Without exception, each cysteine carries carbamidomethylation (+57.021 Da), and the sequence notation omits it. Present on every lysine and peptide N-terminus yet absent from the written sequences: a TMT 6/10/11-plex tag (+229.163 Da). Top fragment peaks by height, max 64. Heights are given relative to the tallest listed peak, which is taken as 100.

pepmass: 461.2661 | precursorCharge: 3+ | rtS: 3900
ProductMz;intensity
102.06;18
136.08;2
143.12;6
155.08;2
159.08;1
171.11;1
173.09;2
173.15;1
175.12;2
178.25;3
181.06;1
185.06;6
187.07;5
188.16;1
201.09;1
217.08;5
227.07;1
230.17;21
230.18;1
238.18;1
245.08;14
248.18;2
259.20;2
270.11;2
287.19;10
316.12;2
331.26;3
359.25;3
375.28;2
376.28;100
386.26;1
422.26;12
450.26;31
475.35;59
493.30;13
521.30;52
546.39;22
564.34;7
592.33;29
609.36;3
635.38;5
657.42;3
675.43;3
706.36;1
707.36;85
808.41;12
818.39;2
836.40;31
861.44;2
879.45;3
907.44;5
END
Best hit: GYAADEAVK [0.99]
Formula: C56[13C]8H102N12[15N]2O19
Theoretical neutral mass: 1380.7655 Da
Error: +7.9 ppm
From protein: FAD:protein FMN transferase (Dhaf_1504, B8FP31)
Residues: 192-200
Protein's organism: Desulfitobacterium hafniense
Observed mass: 1380.776 Da
Fragment annotation: imm E at 102.06 | imm Y at 136.08 | AV-CO internal at 143.12 | AD-CO internal at 159.08 | AV internal at 171.11 | EA-CO internal at 173.09 | AD internal at 187.07 | EA internal at 201.09 | DE-CO internal at 217.08 | DE-H2O internal at 227.07 | intact tag at 230.17 | y2++ at 238.18 | DE internal at 245.08 | a1+ at 259.20 | b1+ at 287.19 | ADE internal at 316.12 | y1-NH3+ at 359.25 | y1+ at 376.28 | a2+ at 422.26 | b2+ at 450.26 | y2+ at 475.35 | a3+ at 493.30 | b3+ at 521.30 | y3+ at 546.39 | a4+ at 564.34 | b4+ at 592.33 | y4-H2O+ at 657.42 | y4+ at 675.43 | b5+ at 707.36 | a6+ at 808.41 | b6-H2O+ at 818.39 | b6+ at 836.40 | a7+ at 879.45 | b7+ at 907.44

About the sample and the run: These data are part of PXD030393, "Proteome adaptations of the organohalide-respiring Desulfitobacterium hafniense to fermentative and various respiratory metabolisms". The sample was sourced from Desulfitobacterium hafniense DCB-2. Conditions of this sample: strain: DCB-2; material: cells; extract: OFF-Gel peptide fraction; fraction: 02. Proteins were digested with trypsin. The spectra come from Orbitrap Fusion Lumos, and fragmentation was by HCD.